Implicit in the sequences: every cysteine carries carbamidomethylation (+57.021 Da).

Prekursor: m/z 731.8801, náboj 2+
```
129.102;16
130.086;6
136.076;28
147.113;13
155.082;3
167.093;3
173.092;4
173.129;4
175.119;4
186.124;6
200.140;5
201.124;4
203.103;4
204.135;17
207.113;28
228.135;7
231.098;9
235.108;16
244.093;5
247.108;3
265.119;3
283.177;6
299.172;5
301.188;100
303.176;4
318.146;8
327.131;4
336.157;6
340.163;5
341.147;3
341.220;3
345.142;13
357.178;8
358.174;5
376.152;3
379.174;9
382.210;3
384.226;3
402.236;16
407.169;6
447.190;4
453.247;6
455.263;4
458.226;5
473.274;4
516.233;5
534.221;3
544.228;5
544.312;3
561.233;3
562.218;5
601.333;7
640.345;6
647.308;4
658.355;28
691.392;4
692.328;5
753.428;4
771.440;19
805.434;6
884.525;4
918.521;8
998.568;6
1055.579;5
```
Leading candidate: AYTENLLGGAATPGK (99%)
Modifications: none
Explained intensity: 82%
Bonds covered: 13 of 14
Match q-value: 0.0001
Organism: Fusobacterium nucleatum
Measured neutral mass: 1461.746 Da
Annotated peaks:
301.188 y3
658.355 y8
136.076 immonium Y
207.113 a2
771.440 y9
204.135 y2
235.108 b2
129.102 y1-H2O
402.236 y4
345.142 internal-TEN
147.113 y1
231.098 internal-TE
357.178 internal-ENL
318.146 b3-H2O
228.135 internal-NL
601.333 y7
336.157 b3
283.177 y3-H2O
186.124 y2-H2O
640.345 y8-H2O
130.086 y1-NH3
998.568 y11
458.226 internal-TENL
299.172 internal-LGGA
244.093 internal-EN
692.328 b6
562.218 b5-NH3
200.140 internal-NL-CO
173.092 internal-AT
884.525 y10
455.263 y5-H2O
753.428 y9-H2O
203.103 internal-TE-CO
447.190 b4-H2O
327.131 internal-TEN-H2O
473.274 y5
561.233 b5-H2O
247.108 internal-YT-H2O
155.082 internal-PG
384.226 y4-H2O
341.220 internal-NLL
265.119 internal-YT
544.312 y6

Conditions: Source species: Fusobacterium nucleatum subsp. nucleatum ATCC 23726. Experimental condition: strain: ATCC 23726; material: cells; genome: NZ_CP028109.1. Proteolysis was carried out with trypsin. The peptide ions were fragmented by HCD; the mass spectrometer was Orbitrap Fusion.